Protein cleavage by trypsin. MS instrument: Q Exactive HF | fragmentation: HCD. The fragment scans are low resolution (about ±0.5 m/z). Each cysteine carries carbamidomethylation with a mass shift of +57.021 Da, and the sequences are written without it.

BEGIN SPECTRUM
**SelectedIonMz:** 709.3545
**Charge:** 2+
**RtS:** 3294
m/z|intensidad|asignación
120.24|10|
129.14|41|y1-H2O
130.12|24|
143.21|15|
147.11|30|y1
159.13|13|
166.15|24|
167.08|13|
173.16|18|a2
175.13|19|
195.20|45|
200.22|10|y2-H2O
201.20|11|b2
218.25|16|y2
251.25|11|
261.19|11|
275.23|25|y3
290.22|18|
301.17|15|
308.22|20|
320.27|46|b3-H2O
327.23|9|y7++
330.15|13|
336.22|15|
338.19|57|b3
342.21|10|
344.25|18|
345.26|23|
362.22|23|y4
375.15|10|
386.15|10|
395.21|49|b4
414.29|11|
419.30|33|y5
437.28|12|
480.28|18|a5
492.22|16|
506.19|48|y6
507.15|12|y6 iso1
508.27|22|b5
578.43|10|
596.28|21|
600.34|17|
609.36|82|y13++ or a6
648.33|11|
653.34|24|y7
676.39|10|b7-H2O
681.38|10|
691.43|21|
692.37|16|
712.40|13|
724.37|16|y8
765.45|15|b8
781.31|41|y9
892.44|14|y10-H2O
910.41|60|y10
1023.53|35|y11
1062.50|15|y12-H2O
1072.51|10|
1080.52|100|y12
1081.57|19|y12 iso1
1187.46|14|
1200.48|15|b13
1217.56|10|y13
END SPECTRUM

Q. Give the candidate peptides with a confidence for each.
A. SLHGIEGAFSGSGAK (99%)

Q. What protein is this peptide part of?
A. Cytosolic non-specific dipeptidase (CNDP2, Q96KP4), residues 315 to 329.

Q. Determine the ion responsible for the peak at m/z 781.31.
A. The signal at m/z 781.31 is annotated y9: the last 9 residues (GAFSGSGAK), charge 1+.

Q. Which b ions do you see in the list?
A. b2, b3, b4, b5, b8 and b13.

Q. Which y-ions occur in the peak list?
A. y1, y2, y3, y4, y5, y6, y7, y8, y9, y10, y11, y12 and y13.